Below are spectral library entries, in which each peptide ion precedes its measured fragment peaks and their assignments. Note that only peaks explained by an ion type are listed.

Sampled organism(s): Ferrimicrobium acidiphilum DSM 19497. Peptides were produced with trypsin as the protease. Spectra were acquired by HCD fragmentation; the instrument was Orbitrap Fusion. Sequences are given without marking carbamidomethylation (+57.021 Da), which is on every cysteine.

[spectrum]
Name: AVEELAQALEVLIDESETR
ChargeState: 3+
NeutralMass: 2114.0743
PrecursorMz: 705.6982
# mass,intensity,ion
171.112,82,b2
201.123,39,int(VE-CO)
229.118,33,int(VE)
231.095,41,int(ET)
259.093,38,int(EE)
276.167,88,y2
300.155,68,b3
342.201,54,int(LEV)
358.163,35,int(VEE)
405.208,70,y3
413.238,36,int(ALEV)
425.204,92,y7(2+)
429.197,94,b4
481.742,37,y8(2+)
492.242,187,y4
542.282,95,b5
613.320,124,b6
621.284,261,y5
718.301,50,y6-H2O
736.310,961,y6
741.377,97,b7
812.413,253,b8
831.386,58,y7-H2O
849.395,1000,y7
925.499,183,b9
962.477,561,y8
1054.540,411,b10
1061.543,224,y9
1153.607,217,b11
1190.584,189,y10
1303.678,54,y11
1304.688,62,y11 isotope
1374.722,82,y12
Assignment confidence: 0.99

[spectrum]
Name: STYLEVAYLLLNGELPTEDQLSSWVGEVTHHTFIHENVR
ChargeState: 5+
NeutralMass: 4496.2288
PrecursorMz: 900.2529
# mass,intensity,ion
161.092,18,a2
189.087,29,b2
243.135,18,int(LE)
301.114,67,int(NGE)
334.139,49,b3-H2O
348.192,18,int(AYL)
352.150,44,b3
414.197,28,int(LNGE)
465.237,35,b4
576.801,24,y9(2+)
577.302,24,y9(2+) isotope
594.281,57,b5
675.336,27,b6-H2O
693.349,53,b6
746.383,47,b7-H2O
764.387,59,b7
809.901,38,y13(2+)
838.422,136,y14(2+)
874.104,28,y22(3+)
887.957,78,y15(2+)
909.435,37,b8-H2O
927.456,70,b8
940.126,1000,y24(3+)
977.820,156,y25(3+)
980.994,73,y16(2+)
1015.529,24,y8
1022.521,40,b9-H2O
1024.514,98,y17(2+)
1039.850,45,y27(3+)
1040.177,156,y27(3+) isotope
1068.026,185,y18(2+)
1077.864,65,y28(3+)
1115.559,35,y29(3+)
1115.888,89,y29(3+) isotope
1124.571,89,y19(2+)
1153.611,114,b10
1180.079,34,y20-NH3(2+)
1188.593,48,y20(2+)
1246.102,65,y21(2+)
1266.708,40,b11
1310.630,45,y22(2+)
1361.172,45,y23(2+)
1401.179,34,y24-NH3(2+)
1409.691,261,y24(2+)
1466.239,37,y25(2+)
Assignment confidence: 0.99

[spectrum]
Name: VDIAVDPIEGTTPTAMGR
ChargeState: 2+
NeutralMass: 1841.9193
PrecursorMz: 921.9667
# mass,intensity,ion
171.113,14,int(AV)
183.149,18,int(PI-CO)
185.128,28,int(IA)
211.144,11,int(PI)
215.102,28,b2
229.119,14,int(DI)
232.140,26,y2
284.199,10,int(IAV)
286.139,25,int(AVD)
300.155,67,int(DIA)
300.193,16,a3
328.186,144,b3
340.186,11,int(PIE)
363.180,19,y3
371.228,33,a4
399.223,262,b4
425.239,11,int(VDPI)
455.213,16,int(DPIE)
470.298,20,a5
498.292,52,b5
595.304,12,b6-H2O
606.805,14,y12-H2O(2+)
613.318,60,b6
615.810,100,y12(2+)
632.318,124,y6
673.323,21,y13(2+)
710.374,10,b7
733.365,54,y7
834.414,45,y8
891.435,229,y9
952.494,15,b9
1002.462,20,y10-H2O
1020.477,214,y10
1133.562,50,y11
1212.605,37,y12-H2O
1230.613,1000,y12
1345.639,540,y13
1444.708,141,y14
1515.740,51,y15
Assignment confidence: 0.99

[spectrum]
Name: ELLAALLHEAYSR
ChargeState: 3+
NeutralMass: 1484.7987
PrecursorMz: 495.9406
# mass,intensity,ion
157.133,105,int(LA-CO)
185.128,108,int(LA)
215.139,340,a2
243.134,94,b2
256.165,148,int(LAA)
338.208,259,b3-H2O
381.681,428,y6(2+)
409.244,118,b4-H2O
438.222,212,y7(2+)
530.285,880,y9(2+)
565.803,1000,y10(2+)
622.345,347,y11(2+)
622.847,421,y11(2+) isotope
625.296,313,y5
762.354,580,y6
875.438,341,y7
Assignment confidence: 0.99

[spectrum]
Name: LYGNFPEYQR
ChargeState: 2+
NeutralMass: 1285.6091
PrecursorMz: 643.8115
# mass,intensity,ion
120.080,13,Imm-F
136.075,193,Imm-Y
172.071,21,int(GN)
175.119,31,y1
249.159,395,a2
277.154,140,b2
303.177,26,y2
319.140,27,int(GNF)
334.174,36,b3
335.135,70,int(YGN)
431.190,33,b4-NH3
448.216,43,b4
466.239,63,y3
482.203,27,int(YGNF)
567.293,56,a5
578.261,45,b5-NH3
595.286,104,b5
634.803,44,prec-H2O(2+)
675.305,32,b6-NH3
692.336,965,b6
839.407,266,y6
953.446,123,y7
993.442,66,y8-NH3
1010.468,1000,y8
1173.532,107,y9
Assignment confidence: 0.99